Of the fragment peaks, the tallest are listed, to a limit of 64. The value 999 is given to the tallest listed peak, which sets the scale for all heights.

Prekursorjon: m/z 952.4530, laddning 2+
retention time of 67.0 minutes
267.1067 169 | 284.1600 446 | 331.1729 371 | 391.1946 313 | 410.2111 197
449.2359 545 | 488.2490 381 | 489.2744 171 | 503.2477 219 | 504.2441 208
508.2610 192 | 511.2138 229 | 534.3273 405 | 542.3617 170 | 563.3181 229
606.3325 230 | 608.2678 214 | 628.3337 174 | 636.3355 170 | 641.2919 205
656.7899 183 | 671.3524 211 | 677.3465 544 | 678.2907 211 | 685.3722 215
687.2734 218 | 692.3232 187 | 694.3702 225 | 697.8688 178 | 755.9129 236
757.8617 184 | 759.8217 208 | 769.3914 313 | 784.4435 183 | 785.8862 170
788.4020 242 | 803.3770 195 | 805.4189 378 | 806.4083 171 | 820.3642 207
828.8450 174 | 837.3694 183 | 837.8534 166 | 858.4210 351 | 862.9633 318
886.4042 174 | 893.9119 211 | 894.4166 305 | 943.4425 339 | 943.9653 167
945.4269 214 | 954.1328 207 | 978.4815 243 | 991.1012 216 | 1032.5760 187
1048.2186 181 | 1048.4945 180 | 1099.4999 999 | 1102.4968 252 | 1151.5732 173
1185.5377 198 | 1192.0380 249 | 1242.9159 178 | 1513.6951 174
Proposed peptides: {"STLFLDQPGGC[Carbamidomethyl]HVTC[Carbamidomethyl]LV": 0.99}
PTMs: carbamidomethylation on C11 and carbamidomethylation on C15
Chemical formula: C82H130N22O26S2
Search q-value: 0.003
Protein: Tubulin--tyrosine ligase-like protein 12 (TTLL12, Q14166)
Taxon: Homo sapiens
Order not shown by the fragments: S1-T2, L3-F4, L5-D6, P8-G9, G10-T14
Annotated peaks: 391.1946 -> y3, 945.4269 -> y8, 1099.4999 -> y10, 858.4210 -> y15^2, 449.2359 -> b4, 677.3465 -> b6, 805.4189 -> b7, 1513.6951 -> b14, 837.3694 -> b15^2, 893.9119 -> b16^2, 284.1600 -> b3-H2O, 828.8450 -> b15-NH3^2, 943.4425 -> precursor-H2O^2, 504.2441 -> internal FLDQ, 894.4166 -> b16^2 iso1

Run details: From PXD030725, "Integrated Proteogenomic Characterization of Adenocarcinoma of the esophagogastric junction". The sample comes from Homo sapiens. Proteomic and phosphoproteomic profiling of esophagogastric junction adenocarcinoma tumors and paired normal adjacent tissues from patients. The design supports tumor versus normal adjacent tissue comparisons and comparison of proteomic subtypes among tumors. Experimental condition: material: esophagogastric junction tissue. Proteolytic enzyme: trypsin. Analysis was carried out on autoflex.